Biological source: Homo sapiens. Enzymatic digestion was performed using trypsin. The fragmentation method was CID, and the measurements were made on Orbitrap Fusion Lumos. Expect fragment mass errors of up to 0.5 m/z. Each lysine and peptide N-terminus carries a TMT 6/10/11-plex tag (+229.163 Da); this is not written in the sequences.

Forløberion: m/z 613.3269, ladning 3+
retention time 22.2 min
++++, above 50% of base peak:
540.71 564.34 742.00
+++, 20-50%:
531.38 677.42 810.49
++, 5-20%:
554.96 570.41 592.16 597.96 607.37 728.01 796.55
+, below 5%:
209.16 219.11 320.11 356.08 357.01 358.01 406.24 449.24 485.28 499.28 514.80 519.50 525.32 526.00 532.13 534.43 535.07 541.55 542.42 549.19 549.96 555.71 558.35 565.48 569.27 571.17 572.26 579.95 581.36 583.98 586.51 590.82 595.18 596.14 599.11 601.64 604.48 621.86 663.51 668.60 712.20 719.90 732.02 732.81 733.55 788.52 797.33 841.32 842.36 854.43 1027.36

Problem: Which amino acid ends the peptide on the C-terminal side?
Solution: E (glutamate).

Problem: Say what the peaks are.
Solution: 540.71 = b12 3+; 742.00 = b11 2+; 677.42 = b10 2+; 810.49 = b12 2+; 592.16 = y10 2+; 554.96 = b8-H2O 2+; 607.37 = parent-H2O 3+; 356.08 = y3; 841.32 = y7; 595.18 = y5-H2O; 219.11 = y2; 604.48 = b9-H2O 2+; 485.28 = y4; 1027.36 = y9; 712.20 = y6; 842.36 = y7 isotope

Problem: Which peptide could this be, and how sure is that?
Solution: LQALRGEEVQEHAE
P(correct): 0.99

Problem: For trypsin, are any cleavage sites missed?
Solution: n = 1; after R5.